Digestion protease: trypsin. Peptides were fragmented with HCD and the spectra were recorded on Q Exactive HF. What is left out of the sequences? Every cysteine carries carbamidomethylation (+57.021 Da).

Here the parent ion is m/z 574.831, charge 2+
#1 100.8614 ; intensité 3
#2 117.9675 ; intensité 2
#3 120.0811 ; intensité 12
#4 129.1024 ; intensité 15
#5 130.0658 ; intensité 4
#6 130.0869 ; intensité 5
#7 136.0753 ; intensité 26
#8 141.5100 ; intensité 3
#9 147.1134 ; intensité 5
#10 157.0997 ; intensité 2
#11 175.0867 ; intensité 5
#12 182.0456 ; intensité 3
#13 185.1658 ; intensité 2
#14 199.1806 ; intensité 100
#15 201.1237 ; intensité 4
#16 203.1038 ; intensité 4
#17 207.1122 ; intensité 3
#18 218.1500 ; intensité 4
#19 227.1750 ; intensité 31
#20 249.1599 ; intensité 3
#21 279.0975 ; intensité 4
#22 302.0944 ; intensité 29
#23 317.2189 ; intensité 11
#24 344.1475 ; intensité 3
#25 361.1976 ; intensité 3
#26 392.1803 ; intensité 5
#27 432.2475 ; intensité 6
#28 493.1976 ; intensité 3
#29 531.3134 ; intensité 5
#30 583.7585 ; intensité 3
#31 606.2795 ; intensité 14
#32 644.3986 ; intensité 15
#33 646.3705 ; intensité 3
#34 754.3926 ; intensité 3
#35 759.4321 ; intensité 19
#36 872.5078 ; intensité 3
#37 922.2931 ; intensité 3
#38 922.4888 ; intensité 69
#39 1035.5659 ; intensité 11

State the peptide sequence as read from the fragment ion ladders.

Neutral precursor mass: 1147.647 Da, from m/z 574.831 at charge 2+.

From the C-terminus, the y series, with water plus one proton (19.018) as its origin:
y1 147.1134: +128.0956 = K
y2 218.1500: +71.0366 = A
y3 317.2189: +99.0689 = V
y4 432.2475: +115.0286 = D
y5 531.3134: +99.0659 = V
y6 644.3986: +113.0852 = L/I
y7 759.4321: +115.0335 = D
y8 922.4888: +163.0567 = Y
y9 1035.5659: +113.0771 = L/I
From the last y ion to the intact peptide (MH+): 113.09 = L/I

Answer: the peptide is IIYDIVDVAK, with calculated mass 1147.649 Da. The masses do not tell L from I, so that choice is not read from the ladders.

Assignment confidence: very strong
Ions assigned: 199.1806 = a2 | 922.4888 = y8 | 227.1750 = b2 | 136.0753 = immonium Y | 759.4321 = y7 | 644.3986 = y6 | 129.1024 = y1-H2O | 317.2189 = y3 | 1035.5659 = y9 | 432.2475 = y4 | 147.1134 = y1 | 392.1803 = int. IYD | 531.3134 = y5 | 130.0869 = y1-NH3 | 218.1500 = y2 | 279.0975 = int. YD | 201.1237 = y2-NH3